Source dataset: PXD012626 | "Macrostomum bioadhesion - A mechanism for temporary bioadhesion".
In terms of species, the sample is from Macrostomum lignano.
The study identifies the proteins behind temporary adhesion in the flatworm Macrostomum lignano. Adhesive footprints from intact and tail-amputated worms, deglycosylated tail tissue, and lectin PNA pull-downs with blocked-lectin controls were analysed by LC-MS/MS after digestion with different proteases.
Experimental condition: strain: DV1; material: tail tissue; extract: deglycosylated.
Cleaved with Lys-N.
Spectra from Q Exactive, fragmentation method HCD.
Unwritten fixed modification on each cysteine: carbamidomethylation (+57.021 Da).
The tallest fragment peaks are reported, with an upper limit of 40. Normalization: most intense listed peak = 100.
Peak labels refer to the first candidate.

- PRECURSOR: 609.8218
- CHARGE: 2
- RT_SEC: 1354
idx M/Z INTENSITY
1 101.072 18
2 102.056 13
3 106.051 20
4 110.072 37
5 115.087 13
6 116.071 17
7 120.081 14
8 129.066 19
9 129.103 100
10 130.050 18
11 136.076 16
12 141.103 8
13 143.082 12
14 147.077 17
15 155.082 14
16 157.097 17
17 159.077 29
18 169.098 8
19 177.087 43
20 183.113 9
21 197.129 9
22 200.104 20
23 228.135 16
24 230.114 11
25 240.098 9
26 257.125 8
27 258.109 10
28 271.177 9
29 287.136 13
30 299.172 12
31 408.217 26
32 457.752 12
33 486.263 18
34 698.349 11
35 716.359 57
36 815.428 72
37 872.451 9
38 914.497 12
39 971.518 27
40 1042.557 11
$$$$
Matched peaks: 106.051 y1 +S, 177.087 y2 +A, 271.177 b3 +KAA, 716.359 b8, 815.428 b9 +V, 408.217 b9(2+), 914.497 b10 +V, 457.752 b10(2+), 971.518 b11 +G, 486.263 b11(2+), 1042.557 b12 +A, 159.077 y2-H2O, 230.114 y3-H2O, 287.136 y4-H2O, 183.113 b2-NH3, 698.349 b8-H2O, 101.072 internal-GA-CO, 115.087 internal-AA-CO, 129.066 internal-GA, 129.103 internal-VG-CO, 143.082 internal-AA, 157.097 internal-VG, 200.104 internal-GAA, 228.135 internal-VGA, 299.172 internal-VGAA
Peptide call: KAASDGSVVVGAAS
ID confidence: almost certain
Could also be: nothing close
Chemical formula: C50H87N15O20
Precursor error: +3.2 ppm
Matched intensity: 75%
Backbone bonds with an ion: 7 of 13
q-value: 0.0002
Observed mass: 1217.629 Da
Residues whose order the peaks leave open: K1-A3, S4-V8